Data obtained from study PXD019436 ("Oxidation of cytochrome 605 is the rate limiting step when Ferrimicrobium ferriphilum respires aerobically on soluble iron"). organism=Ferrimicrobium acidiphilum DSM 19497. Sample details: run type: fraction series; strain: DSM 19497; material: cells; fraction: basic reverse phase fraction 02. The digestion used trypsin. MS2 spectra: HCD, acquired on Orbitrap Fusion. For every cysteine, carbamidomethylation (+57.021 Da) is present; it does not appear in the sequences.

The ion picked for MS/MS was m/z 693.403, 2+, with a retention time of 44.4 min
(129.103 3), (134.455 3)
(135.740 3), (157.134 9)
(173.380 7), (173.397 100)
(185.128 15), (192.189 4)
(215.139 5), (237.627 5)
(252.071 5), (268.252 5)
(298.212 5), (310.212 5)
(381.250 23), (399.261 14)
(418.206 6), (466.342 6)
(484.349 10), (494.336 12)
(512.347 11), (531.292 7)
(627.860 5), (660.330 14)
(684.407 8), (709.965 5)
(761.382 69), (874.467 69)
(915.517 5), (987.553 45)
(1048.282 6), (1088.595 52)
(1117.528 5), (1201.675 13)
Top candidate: LALTLITELNER (99%)
Mods: none
Formula: C61H108N16O20
Monoisotopic mass: 1384.7926 Da
Share of listed intensity explained: 70%
Cleavages seen: 8 of 11
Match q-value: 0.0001
Protein's organism: Ferrimicrobium acidiphilum
Observed mass: 1384.791 Da
Fragment ions: 157.134 = a2+; 185.128 = b2+; 215.139 = int(LT); 298.212 = b3+; 381.250 = b4-H2O+; 399.261 = b4+; 418.206 = y3+; 484.349 = a5+; 494.336 = b5-H2O+; 512.347 = b5+; 531.292 = y4+; 627.860 = y11-H2O++; 660.330 = y5+; 684.407 = precursor-H2O++; 761.382 = y6+; 874.467 = y7+; 987.553 = y8+; 1088.595 = y9+; 1201.675 = y10+